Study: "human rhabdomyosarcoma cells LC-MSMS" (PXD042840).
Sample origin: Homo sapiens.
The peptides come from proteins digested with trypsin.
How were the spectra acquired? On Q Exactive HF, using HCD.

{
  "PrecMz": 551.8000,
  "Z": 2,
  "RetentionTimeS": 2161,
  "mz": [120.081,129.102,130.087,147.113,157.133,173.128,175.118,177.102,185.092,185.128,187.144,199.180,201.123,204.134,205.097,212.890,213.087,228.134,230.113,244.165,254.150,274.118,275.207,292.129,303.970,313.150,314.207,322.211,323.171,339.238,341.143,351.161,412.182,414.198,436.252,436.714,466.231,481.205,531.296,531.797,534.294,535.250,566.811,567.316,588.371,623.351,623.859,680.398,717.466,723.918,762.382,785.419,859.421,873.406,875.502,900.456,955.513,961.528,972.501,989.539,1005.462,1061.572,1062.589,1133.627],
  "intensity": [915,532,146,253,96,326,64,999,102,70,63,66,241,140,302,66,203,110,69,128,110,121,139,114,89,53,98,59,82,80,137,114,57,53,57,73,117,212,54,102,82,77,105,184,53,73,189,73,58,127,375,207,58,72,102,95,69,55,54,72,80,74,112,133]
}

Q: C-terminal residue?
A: Lysine [K].

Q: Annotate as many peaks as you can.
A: 120.081 = F immonium; 129.102 = y1-H2O; 130.087 = y1-NH3; 147.113 = y1; 177.102 = a2; 205.097 = b2; 228.134 = internal GIG; 244.165 = y2; 414.198 = internal IGQD; 785.419 = y7; 859.421 = b8; 955.513 = y9

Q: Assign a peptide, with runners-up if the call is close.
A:
- FGIGQDIQPK (very high, 99%)

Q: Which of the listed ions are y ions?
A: y1, y2, y7 and y9.

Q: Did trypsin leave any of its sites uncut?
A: No, none.